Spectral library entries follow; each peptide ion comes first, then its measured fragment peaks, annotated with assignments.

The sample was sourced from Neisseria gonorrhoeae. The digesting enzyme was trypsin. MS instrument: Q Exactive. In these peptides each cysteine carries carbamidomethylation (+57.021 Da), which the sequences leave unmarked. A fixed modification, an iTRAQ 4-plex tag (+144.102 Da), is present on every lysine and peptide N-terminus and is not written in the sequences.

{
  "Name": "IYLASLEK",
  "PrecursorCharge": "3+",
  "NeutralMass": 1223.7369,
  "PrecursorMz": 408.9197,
  "x": [110.0966, 118.1181, 127.1231, 128.1070, 136.0757, 145.1087, 155.1181, 173.1285, 175.1189, 183.1130, 188.1520, 201.1236, 201.6273, 215.1389, 226.1548, 228.1817, 229.1976, 231.2149, 233.2215, 246.1935, 249.1599, 258.1932, 274.1875, 290.2141, 291.2148, 301.1982, 335.2199, 363.2148, 387.2363, 390.2829, 393.2616, 400.2432, 402.2470, 418.2534, 420.2574, 431.2856, 448.3036, 476.2989, 487.3019, 497.3207, 504.3308, 506.3461, 532.3383, 533.3425, 534.3414, 577.4155, 589.3862, 602.3636, 605.3783, 620.3738, 674.3986, 692.4133, 742.8726, 743.0118, 759.4858, 837.4988],
  "abundance": [2, 2, 2, 2, 6, 42, 2, 24, 1, 2, 2, 2, 4, 3, 2, 5, 58, 66, 76, 10, 2, 38, 2, 3, 97, 3, 2, 9, 2, 2, 4, 1, 74, 3, 100, 5, 5, 10, 2, 2, 3, 30, 2, 18, 72, 3, 1, 1, 21, 16, 21, 5, 1, 5, 4, 6],
  "ann": ["", "", "", "", "immonium Y", "whole tag", "", "SL-CO internal", "", "SL-H2O internal", "", "SL internal", "y2-H2O 2+", "", "", "", "", "", "", "", "", "b1", "y1-NH3", "", "y1", "", "", "", "", "", "a2", "", "y2-H2O", "", "y2", "", "", "", "", "", "", "a3", "", "y3", "b3", "", "", "y4-H2O", "b4", "y4", "b5-H2O", "b5", "", "", "", ""]
}
Confidence: secure

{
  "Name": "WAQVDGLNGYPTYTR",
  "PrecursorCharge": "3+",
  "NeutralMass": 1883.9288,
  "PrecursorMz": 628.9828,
  "x": [110.0717, 118.1182, 120.0810, 136.0758, 145.1088, 158.0923, 163.1195, 171.1128, 172.0718, 175.1191, 181.0972, 199.1079, 229.2087, 231.2016, 233.2217, 237.1232, 259.1394, 259.1964, 265.1186, 291.2149, 331.1889, 344.1595, 402.2252, 419.2532, 422.2054, 435.2785, 439.2320, 444.2578, 459.3892, 462.2620, 463.2726, 502.2910, 515.3786, 530.2855, 540.2781, 557.3448, 561.3140, 593.3025, 601.3634, 619.3142, 620.3052, 637.3303, 686.3828, 689.3712, 744.3784, 779.4677, 781.4570, 783.4597, 799.3965, 800.3947, 801.4012, 814.4448, 815.4315, 857.4137, 875.4361, 914.4848, 954.4277, 961.5660, 971.4570, 1085.5549, 1110.6738, 1111.6754, 1742.8901, 1886.9769],
  "abundance": [4, 7, 6, 32, 57, 3, 3, 6, 5, 11, 5, 5, 47, 69, 69, 6, 7, 18, 4, 23, 13, 3, 11, 7, 4, 4, 8, 6, 18, 11, 22, 13, 25, 50, 16, 3, 5, 6, 4, 6, 10, 100, 3, 4, 19, 4, 11, 13, 3, 7, 40, 4, 3, 16, 12, 6, 3, 5, 14, 12, 5, 13, 8, 13],
  "ann": ["", "", "", "immonium Y", "whole tag", "y1-NH3", "", "GL internal", "NG internal", "y1", "PT-H2O internal", "PT internal", "", "", "", "TY-CO internal", "y2-NH3", "", "TY internal", "", "b1", "", "b2", "", "y3-NH3", "", "y3", "", "", "", "", "a3", "", "b3", "y4", "", "", "", "", "y5-H2O", "y5-NH3", "y5", "", "", "b5", "", "", "", "", "y6", "b6", "", "", "y7", "", "b7", "y8-NH3", "", "y8", "b9", "", "", "", ""]
}
Confidence: secure

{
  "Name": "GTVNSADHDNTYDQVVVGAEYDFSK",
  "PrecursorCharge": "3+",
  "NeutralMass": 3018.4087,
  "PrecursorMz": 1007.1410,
  "x": [110.0714, 120.0813, 136.0757, 145.1087, 163.1199, 175.1192, 229.2081, 233.2210, 284.1246, 291.2146, 303.1773, 378.2451, 402.2458, 419.2735, 516.2880, 525.3159, 603.3206, 606.7763, 640.3383, 677.3706, 743.0644, 743.2091, 748.4053, 786.3903, 789.3858, 790.3730, 803.4045, 832.3558, 847.4901, 881.8901, 887.4674, 918.5065, 926.4410, 932.4526, 933.4692, 963.4677, 965.4652, 997.4841, 1003.4847, 1033.5656, 1041.4757, 1060.5062, 1137.4895, 1153.6233, 1155.5090, 1159.5775, 1193.5970, 1238.5452, 1256.5619, 1258.6447, 1295.6390, 1373.6083, 1516.6133, 1534.6498, 1551.6670, 1634.7172, 1645.6893, 1662.7007, 1716.7648, 1761.7693, 1860.8557, 2012.0444, 3732.8950, 3878.9436],
  "abundance": [11, 7, 7, 13, 6, 5, 28, 40, 4, 30, 5, 22, 17, 11, 5, 36, 3, 6, 14, 10, 8, 8, 18, 5, 19, 9, 19, 6, 5, 5, 6, 7, 8, 11, 6, 4, 11, 5, 11, 8, 32, 63, 4, 5, 17, 39, 5, 26, 14, 26, 5, 5, 23, 85, 35, 16, 17, 100, 7, 37, 14, 38, 7, 20],
  "ann": ["immonium H", "immonium F", "immonium Y", "whole tag", "", "", "", "", "", "y1", "b2", "y2", "b3", "", "b4", "y3", "b5", "", "y4", "", "", "", "", "y5-NH3", "b7", "", "y5", "", "", "", "", "", "b8", "y6", "", "", "", "", "y7", "", "b9", "y8", "b10-H2O", "", "b10", "y9", "", "b11-H2O", "b11", "y10", "", "", "", "b13", "", "a14", "b14-NH3", "b14", "", "b15", "b16", "", "", ""]
}
Confidence: secure

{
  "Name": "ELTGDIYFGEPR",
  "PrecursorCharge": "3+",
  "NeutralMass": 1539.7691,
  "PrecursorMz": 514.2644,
  "x": [112.0873, 119.0496, 120.0812, 136.0759, 140.0821, 145.1090, 158.0927, 175.1192, 205.0971, 212.1395, 227.2144, 231.2152, 233.2218, 246.1573, 255.1453, 272.1720, 274.1523, 283.1436, 291.2150, 305.1617, 322.1870, 359.2409, 370.2210, 387.2366, 400.8449, 404.2995, 406.2372, 421.2561, 422.8273, 423.2001, 434.2215, 450.8293, 458.2366, 464.2252, 470.2739, 488.2846, 499.2610, 527.2958, 534.3427, 545.3066, 558.2665, 561.3018, 562.3226, 563.2614, 583.3005, 586.2632, 605.3043, 611.2890, 642.3250, 658.3280, 660.3323, 674.3809, 721.3339, 727.3771, 742.9877, 743.1266, 745.4244, 749.3253, 750.4166, 768.3666, 773.4164, 1379.7406, 1397.7312, 1541.8253],
  "abundance": [1, 4, 29, 45, 3, 7, 4, 13, 2, 2, 14, 18, 19, 8, 20, 43, 18, 4, 19, 2, 2, 2, 2, 11, 6, 6, 1, 4, 1, 8, 3, 2, 31, 1, 6, 4, 3, 2, 6, 8, 3, 6, 2, 7, 1, 7, 41, 2, 4, 4, 100, 3, 2, 1, 3, 2, 3, 2, 2, 15, 13, 2, 2, 8],
  "ann": ["immonium R-NH3", "", "immonium F", "immonium Y", "", "whole tag", "y1-NH3", "y1", "FG internal", "", "", "", "", "a1", "y2-NH3", "y2", "b1", "", "", "", "", "a2", "", "b2", "", "", "", "", "", "", "", "", "y4", "", "b3-H2O", "b3", "", "b4-H2O", "", "b4", "", "", "", "", "", "", "y5", "", "b5-H2O", "", "b5", "", "", "", "", "", "a6", "", "", "y6", "b6", "", "", ""]
}
Confidence: secure